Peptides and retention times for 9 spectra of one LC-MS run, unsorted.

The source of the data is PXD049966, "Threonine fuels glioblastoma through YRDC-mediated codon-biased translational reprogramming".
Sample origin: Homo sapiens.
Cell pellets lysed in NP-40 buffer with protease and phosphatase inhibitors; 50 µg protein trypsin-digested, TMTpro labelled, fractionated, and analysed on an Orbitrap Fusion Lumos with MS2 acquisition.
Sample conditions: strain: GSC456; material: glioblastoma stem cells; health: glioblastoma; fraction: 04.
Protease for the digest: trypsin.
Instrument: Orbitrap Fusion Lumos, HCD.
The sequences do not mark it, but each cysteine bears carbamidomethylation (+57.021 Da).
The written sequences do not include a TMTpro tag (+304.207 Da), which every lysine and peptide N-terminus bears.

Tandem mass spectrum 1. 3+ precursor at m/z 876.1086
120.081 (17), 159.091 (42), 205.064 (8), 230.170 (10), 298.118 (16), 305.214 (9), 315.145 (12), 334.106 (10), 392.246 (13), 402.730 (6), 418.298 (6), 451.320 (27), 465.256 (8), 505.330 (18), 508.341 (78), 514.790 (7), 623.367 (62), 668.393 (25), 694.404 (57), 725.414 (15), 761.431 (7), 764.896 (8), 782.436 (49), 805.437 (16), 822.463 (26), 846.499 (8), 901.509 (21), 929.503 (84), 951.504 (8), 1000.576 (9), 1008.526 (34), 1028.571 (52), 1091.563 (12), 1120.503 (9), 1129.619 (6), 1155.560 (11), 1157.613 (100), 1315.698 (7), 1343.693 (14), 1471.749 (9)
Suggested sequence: SLYGGFVEWQM[Oxidation]GEQADGK
Match confidence: confident, 99%
Peak identities: b8 (1157.613) | b6 (929.503) | y2 (508.341) | y3 (623.367) | y4 (694.404) | b7 (1028.571) | b5 (782.436) | immonium W (159.091) | y7 (1008.526) | y1 (451.320) | y5 (822.463) | b3 (668.393) | a6 (901.509) | b2 (505.330) | immonium F (120.081) | y5-NH3 (805.437) | b4 (725.414) | b9 (1343.693) | b1 (392.246) | int WQ (315.145) | y8-CH4SO (1091.563) | y8 (1155.560) | int M[Oxidation]GE (334.106) | a7 (1000.576) | intact tag (305.214) | b10 (1471.749) | int M[Oxidation]G (205.064) | y6 (951.504) | a9 (1315.698) | y5-H2O²⁺ (402.730) | a8 (1129.619)
Elution time: 106.8 minutes

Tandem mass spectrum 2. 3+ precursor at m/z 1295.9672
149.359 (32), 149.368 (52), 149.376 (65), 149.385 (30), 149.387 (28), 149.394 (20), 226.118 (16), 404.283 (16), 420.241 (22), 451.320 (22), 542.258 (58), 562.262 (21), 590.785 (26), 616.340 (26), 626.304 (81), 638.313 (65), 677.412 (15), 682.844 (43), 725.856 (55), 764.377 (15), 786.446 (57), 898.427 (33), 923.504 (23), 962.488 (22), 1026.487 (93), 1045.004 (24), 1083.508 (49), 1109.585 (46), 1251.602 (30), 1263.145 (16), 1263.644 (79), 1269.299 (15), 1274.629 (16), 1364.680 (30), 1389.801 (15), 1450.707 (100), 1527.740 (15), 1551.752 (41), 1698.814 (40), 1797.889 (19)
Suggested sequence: DM[Oxidation]APYQGPALYVYNNAVFTPEDWHGIQEIAR
Match confidence: confident, 99%
Peak identities: y12 (1450.707) | b6 (1026.487) | b3 (638.313) | y7 (786.446) | y12²⁺ (725.856) | b7 (1083.508) | y9 (1109.585) | y13 (1551.752) | y14 (1698.814) | b5 (898.427) | b10 (1364.680) | b9 (1251.602) | y5 (616.340) | y8 (923.504) | b6-CH4SO (962.488) | b1 (420.241) | y15 (1797.889) | parent-CH4SO³⁺ (1274.629) | int GPA (226.118) | b11 (1527.740)
Elution time: 128.6 minutes

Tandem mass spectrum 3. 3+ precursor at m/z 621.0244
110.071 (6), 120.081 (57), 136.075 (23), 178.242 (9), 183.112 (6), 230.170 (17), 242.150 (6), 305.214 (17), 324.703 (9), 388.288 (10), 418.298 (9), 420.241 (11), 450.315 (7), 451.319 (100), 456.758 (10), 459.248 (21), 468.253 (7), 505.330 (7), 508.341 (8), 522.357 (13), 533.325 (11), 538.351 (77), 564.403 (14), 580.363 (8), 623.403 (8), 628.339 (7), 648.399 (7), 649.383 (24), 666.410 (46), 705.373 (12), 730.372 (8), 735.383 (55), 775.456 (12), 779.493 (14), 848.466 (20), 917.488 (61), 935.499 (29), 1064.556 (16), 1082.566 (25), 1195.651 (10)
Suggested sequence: DISDISFIQSK
Match confidence: confident, 99%
Peak identities: y1 (451.319) | y2 (538.351) | b6-H2O (917.488) | immonium F (120.081) | b4 (735.383) | y3 (666.410) | b6 (935.499) | b7 (1082.566) | y3-NH3 (649.383) | b5 (848.466) | intact tag (305.214) | b7-H2O (1064.556) | y4 (779.493) | b2 (533.325) | b1 (420.241) | b8 (1195.651) | y3-H2O²⁺ (324.703) | y3-H2O (648.399) | a2 (505.330) | int IQ (242.150)
Elution time: 101.6 minutes

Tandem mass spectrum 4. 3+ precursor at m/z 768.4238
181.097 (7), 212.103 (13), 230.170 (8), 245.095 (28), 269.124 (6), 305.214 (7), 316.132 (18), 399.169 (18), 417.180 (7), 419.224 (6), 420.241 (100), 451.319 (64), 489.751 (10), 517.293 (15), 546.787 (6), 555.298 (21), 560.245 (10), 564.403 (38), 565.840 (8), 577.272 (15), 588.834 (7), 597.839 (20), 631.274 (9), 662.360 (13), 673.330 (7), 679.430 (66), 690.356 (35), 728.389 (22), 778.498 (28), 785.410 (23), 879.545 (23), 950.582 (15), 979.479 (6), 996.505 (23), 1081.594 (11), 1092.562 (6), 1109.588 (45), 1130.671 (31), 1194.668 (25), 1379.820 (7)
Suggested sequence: DPPNGPNLPM[Oxidation]ATVDIK
Match confidence: confident, 99%
Peak identities: b1 (420.241) | y3 (679.430) | y1 (451.319) | b8 (1109.588) | y2 (564.403) | y8-CH4SO (1130.671) | int PM[Oxidation] (245.095) | y4 (778.498) | y8 (1194.668) | b7 (996.505) | b5 (785.410) | y5 (879.545) | b4 (728.389) | y8²⁺ (597.839) | int PM[Oxidation]A (316.132) | y6 (950.582) | int PPNGPN (577.272) | b2 (517.293) | int PN (212.103) | a8 (1081.594) | int PM[Oxidation]ATVD (631.274) | y8-CH4SO²⁺ (565.840) | int PM[Oxidation]AT (417.180) | intact tag (305.214) | y8-H2O²⁺ (588.834) | b7-NH3 (979.479) | b8-NH3 (1092.562) | int PNG (269.124)
Elution time: 88.1 minutes

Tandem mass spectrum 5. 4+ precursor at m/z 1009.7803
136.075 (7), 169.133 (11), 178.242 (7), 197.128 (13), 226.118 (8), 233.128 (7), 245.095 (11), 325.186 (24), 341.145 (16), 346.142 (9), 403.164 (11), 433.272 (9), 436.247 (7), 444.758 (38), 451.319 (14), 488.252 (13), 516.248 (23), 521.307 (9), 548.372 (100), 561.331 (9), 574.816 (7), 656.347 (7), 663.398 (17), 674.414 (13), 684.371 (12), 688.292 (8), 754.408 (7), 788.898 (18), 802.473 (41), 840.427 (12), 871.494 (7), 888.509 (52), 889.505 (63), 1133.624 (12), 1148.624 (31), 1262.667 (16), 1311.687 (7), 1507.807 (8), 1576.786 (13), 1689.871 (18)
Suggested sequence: QQLQSPFEGQEIPM[Oxidation]TGIPVQPVYPYPQDPK
Match confidence: confident, 99%
Peak identities: y2 (548.372) | b5 (889.505) | y5 (888.509) | b4 (802.473) | y5²⁺ (444.758) | y7 (1148.624) | int PVQ (325.186) | int PM[Oxidation]TGI (516.248) | b12 (1689.871) | y3 (663.398) | b8 (1262.667) | int PQD (341.145) | y1 (451.319) | b3 (674.414) | int PV (197.128) | b11 (1576.786) | int QPVY (488.252) | int PVQPVY (684.371) | b7 (1133.624) | int PV-CO (169.133) | int PM[Oxidation] (245.095) | int PM[Oxidation]TG (403.164) | b2 (561.331) | b1 (433.272) | int PM[Oxidation]T (346.142) | int PVQPV (521.307) | int QP (226.118) | int PFEGQE (688.292) | y10 (1507.807) | y8 (1311.687) | y8²⁺ (656.347) | b5-H2O (871.494) | immonium Y (136.075) | y7²⁺ (574.816) | y5-NH3²⁺ (436.247) | y10²⁺ (754.408)
Elution time: 120.5 minutes

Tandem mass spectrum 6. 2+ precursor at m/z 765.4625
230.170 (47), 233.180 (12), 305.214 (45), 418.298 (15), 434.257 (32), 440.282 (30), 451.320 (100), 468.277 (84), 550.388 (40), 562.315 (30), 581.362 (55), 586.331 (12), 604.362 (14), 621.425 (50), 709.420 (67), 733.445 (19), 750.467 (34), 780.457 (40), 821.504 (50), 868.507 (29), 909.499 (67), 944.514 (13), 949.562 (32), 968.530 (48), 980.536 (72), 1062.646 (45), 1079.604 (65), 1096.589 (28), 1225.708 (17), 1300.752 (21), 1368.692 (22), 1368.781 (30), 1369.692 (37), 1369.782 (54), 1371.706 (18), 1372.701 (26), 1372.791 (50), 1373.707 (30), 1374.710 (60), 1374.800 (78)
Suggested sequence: YLQAEAVK
Match confidence: confident, 99%
Peak identities: y1 (451.320) | b1 (468.277) | b6 (980.536) | b5 (909.499) | b3 (709.420) | b7 (1079.604) | b2 (581.362) | y5 (821.504) | y3 (621.425) | y7 (1062.646) | intact tag (305.214) | b4 (780.457) | y2 (550.388) | y4 (750.467) | y6 (949.562) | a1 (440.282) | y4-NH3 (733.445)
Probable co-eluting peptide: EQPWVSVQPR (2+, m/z 765.42): b2 (562.315) | y5 (586.331) | b5 (944.514) | y8 (968.530) | y9 (1096.589)
Elution time: 69.7 minutes

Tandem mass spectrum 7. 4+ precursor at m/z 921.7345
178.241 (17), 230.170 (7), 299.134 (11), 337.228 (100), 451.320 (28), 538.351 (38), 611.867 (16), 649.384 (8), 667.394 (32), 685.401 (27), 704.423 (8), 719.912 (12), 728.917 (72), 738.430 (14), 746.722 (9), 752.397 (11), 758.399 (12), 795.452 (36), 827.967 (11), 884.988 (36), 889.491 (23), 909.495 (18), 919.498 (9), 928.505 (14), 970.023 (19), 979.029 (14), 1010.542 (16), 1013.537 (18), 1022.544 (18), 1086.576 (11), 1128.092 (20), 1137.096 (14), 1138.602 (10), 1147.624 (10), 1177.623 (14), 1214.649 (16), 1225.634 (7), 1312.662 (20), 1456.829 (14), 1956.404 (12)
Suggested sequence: IKENEFSPTNSTSQTVSSGATNGAESK
Match confidence: confident, 99%
Peak identities: b7²⁺ (728.917) | y2 (538.351) | y5 (795.452) | b10²⁺ (884.988) | y3 (667.394) | y1 (451.320) | b6²⁺ (685.401) | b15-H2O²⁺ (1128.092) | y11 (1312.662) | b12-H2O²⁺ (970.023) | b13²⁺ (1022.544) | b13-H2O²⁺ (1013.537) | y6 (909.495) | b5²⁺ (611.867) | y7 (1010.542) | y4 (738.430) | b7 (1456.829) | b11²⁺ (928.505) | b12²⁺ (979.029) | b15²⁺ (1137.096) | b16-H2O²⁺ (1177.623) | b7-H2O²⁺ (719.912) | b9²⁺ (827.967) | b14²⁺ (1086.576) | y9 (1138.602) | b11-H2O²⁺ (919.498) | y3-H2O (649.384) | y10 (1225.634)
Elution time: 70.5 minutes

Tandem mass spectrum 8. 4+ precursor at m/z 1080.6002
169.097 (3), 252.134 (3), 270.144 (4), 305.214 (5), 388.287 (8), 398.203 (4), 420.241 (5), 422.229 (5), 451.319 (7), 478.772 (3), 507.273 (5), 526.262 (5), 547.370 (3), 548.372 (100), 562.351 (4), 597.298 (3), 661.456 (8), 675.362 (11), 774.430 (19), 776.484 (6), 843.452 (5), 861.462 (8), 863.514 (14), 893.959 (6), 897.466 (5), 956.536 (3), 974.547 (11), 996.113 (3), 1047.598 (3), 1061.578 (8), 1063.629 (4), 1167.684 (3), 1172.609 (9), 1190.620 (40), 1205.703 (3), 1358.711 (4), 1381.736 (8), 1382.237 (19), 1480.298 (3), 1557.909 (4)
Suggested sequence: DSPAVSLSEPATQQASLDVEKPVGVAASLSDIPK
Match confidence: confident, 99%
Peak identities: y2 (548.372) | b9 (1190.620) | b21²⁺+i (1382.237) | b5 (774.430) | y5 (863.514) | b7 (974.547) | b4 (675.362) | b9-H2O (1172.609) | b21²⁺ (1381.736) | b8 (1061.578) | y3 (661.456) | b6 (861.462) | y1 (451.319) | y4 (776.484) | intact tag (305.214) | b1 (420.241) | int PATQQ (526.262) | b2 (507.273) | b6-H2O (843.452) | int PAT (270.144) | int PATQ (398.203) | y7 (1063.629) | b11 (1358.711) | int EK (562.351) | y13 (1557.909) | b7-H2O (956.536) | int PATQQA (597.298) | int PA (169.097) | y9 (1205.703) | int PAT-H2O (252.134)
Elution time: 118.9 minutes

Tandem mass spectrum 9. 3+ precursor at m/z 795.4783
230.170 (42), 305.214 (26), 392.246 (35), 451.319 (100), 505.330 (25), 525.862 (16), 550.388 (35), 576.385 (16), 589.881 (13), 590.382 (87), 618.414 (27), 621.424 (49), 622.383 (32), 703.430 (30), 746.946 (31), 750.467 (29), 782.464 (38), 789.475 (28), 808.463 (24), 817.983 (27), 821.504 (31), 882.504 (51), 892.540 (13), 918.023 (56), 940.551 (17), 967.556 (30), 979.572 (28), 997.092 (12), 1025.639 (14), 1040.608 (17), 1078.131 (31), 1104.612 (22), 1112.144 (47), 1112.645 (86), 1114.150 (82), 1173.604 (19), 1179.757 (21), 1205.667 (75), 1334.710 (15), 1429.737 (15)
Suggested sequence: SIIKEPESAAEAVK
Match confidence: confident, 99%
Peak identities: y1 (451.319) | b5²⁺ (590.382) | y9 (1205.667) | b12²⁺ (918.023) | b11²⁺ (882.504) | y3 (621.424) | b9²⁺ (782.464) | b1 (392.246) | y2 (550.388) | y5 (821.504) | b8²⁺ (746.946) | b7²⁺ (703.430) | b13²⁺ (967.556) | y4 (750.467) | y7 (979.572) | parent-H2O³⁺ (789.475) | b3 (618.414) | b10²⁺ (817.983) | intact tag (305.214) | b2 (505.330) | b5 (1179.757) | y12²⁺ (940.551) | b4²⁺ (525.862) | y10 (1334.710) | y6 (892.540) | y13²⁺ (997.092)
Elution time: 77.2 minutes